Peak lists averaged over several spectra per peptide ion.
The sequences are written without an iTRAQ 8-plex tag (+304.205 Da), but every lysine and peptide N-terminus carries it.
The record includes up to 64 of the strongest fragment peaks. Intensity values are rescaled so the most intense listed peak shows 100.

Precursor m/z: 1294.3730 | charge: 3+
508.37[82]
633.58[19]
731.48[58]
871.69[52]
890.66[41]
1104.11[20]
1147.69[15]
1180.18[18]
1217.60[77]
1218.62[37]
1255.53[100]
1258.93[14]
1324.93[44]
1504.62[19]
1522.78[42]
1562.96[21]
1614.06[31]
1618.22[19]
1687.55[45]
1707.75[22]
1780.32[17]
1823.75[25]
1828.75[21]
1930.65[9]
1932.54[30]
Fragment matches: y2 (508.37), b4 (731.48), y19-H2O(2+) (1180.18), y8 (1217.60), y8 isotope (1218.62), b28-H2O(2+) (1614.06), b29(2+) (1687.55)
Potential peptides:
* TLLVSAPGLGQYVSGAILFEETLYQSTTEGK | low, 60%

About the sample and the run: Organism of origin: Arabidopsis thaliana. MS/MS fragmentation: CID. Expect fragment mass errors of up to 0.5 m/z.